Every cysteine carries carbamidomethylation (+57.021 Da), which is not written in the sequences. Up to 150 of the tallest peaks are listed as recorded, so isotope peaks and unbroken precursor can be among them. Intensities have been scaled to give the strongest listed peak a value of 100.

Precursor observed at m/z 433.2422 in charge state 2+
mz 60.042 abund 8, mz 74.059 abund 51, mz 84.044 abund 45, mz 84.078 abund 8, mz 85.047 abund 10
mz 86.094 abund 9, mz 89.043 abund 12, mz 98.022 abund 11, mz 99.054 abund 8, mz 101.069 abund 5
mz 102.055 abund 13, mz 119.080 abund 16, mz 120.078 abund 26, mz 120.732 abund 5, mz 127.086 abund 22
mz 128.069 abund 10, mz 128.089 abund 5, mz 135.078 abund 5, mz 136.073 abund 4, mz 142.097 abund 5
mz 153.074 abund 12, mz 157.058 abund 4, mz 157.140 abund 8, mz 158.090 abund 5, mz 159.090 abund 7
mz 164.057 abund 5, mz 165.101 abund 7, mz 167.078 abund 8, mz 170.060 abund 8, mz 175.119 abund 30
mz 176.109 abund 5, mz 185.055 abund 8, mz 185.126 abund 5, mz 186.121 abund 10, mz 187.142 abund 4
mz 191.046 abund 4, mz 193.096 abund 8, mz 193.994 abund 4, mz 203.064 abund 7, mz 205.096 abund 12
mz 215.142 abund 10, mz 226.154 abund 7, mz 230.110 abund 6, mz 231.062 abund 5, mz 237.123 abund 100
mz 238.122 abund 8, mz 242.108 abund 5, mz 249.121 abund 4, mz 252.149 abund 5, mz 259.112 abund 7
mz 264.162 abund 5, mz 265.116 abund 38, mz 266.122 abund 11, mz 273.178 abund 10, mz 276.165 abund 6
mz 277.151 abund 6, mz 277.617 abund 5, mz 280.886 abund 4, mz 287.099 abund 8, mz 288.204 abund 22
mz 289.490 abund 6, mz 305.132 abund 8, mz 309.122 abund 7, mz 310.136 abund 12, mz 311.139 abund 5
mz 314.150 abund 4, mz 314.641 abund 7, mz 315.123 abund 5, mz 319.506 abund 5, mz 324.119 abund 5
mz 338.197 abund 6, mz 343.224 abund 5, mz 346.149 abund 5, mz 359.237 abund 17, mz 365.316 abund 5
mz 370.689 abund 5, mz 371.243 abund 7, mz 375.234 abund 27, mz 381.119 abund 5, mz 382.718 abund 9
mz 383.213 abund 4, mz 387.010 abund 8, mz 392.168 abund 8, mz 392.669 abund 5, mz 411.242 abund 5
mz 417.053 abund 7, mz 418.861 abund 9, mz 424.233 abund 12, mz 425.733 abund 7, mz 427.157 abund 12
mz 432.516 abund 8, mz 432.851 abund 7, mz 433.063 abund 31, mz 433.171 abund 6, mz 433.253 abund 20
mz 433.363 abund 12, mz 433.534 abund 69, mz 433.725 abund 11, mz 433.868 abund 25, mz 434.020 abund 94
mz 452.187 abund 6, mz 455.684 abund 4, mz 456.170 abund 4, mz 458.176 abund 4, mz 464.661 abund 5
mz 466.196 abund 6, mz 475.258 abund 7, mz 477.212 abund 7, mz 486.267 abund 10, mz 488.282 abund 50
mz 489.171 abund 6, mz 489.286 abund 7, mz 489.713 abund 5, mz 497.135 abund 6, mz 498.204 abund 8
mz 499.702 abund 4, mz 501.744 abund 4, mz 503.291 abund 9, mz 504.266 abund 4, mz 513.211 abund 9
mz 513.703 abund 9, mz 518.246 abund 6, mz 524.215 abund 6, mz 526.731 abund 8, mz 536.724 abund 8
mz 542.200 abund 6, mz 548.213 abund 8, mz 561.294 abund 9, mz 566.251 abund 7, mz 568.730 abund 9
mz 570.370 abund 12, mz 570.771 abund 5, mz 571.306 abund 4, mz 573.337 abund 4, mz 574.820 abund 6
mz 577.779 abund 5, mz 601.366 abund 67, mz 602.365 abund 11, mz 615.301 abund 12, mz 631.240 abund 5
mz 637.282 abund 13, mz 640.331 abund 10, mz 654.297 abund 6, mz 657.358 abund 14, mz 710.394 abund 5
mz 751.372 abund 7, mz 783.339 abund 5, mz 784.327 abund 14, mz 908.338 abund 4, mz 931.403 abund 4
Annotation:
175.12  y1 +R
288.20  y2 +L
359.24  y3 +A
488.28  y4 +E
601.37  y5 +L
382.72  y6++ +Y
265.12  b2 +TY
158.09  y1-NH3
74.06  a1
237.12  a2
424.23  precursor-H2O++
84.04  imm(E-H2O)
86.09  imm(L/I)
102.06  imm(E)
136.07  imm(Y)
85.05  imm(E-H2O) 13C
489.29  y4 13C
602.37  y5 13C
Candidate sequences:
  TYLEALR, 0.99
Chemical formula: C39H64N10O12 | Error: -0.8 ppm | Share of listed intensity explained: 30% | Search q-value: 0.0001 | Observed mass: 864.470 Da | Residues the ladder does not order: none

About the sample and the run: Sample species: Haloferax mediterranei ATCC 33500. The sample: strain: R-4 (ATCC 33500); material: membrane fraction (detergent micelles); genotype: wild type; treatment: anaerobic with 50 mM nitrate (denitrifying); time: 6 days anaerobic incubation; medium: 20% salt water with 0.5% yeast extract; extract: Triton X-100 solubilised membrane proteins; method: reversed-phase peptide LC, positive ESI QTOF, Auto MS/MS. Digestion enzyme: trypsin. The technique used to fragment the peptides was CID.